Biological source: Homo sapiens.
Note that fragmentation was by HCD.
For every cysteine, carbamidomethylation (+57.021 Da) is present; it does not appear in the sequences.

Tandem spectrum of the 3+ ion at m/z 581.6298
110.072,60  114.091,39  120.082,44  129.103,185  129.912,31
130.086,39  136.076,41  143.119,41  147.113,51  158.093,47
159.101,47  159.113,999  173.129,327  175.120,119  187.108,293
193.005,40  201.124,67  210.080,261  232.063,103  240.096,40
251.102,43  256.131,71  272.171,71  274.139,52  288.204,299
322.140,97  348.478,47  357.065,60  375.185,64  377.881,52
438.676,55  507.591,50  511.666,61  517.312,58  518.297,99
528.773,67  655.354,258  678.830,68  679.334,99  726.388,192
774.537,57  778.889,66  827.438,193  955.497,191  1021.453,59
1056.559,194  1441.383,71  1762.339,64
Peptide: SVSLGNETQTAHTELR
Conf.: 0.99
Close rivals: none close
Molecular formula: C71H119N23O28
Theoretical neutral mass: 1741.8595 Da
Error: +4.6 ppm
Intensity explained: 63%
Bond coverage: 11 of 15
Taxon: Homo sapiens
Order taken from the database: S1-V2, G5-E7, T13-E14
Matched peaks: {"immonium H": 110.072, "y1-NH3": 158.093, "a2": 159.113, "internal SL-CO": 173.129, "y1": 175.120, "b2": 187.108, "internal SL": 201.124, "b3-H2O": 256.131, "b3": 274.139, "y2": 288.204, "y4": 518.297, "y9++": 528.773, "y5": 655.354, "y12++": 678.830, "y12++ M+1": 679.334, "y6": 726.388, "y14++": 778.889, "y7": 827.438, "y8": 955.497}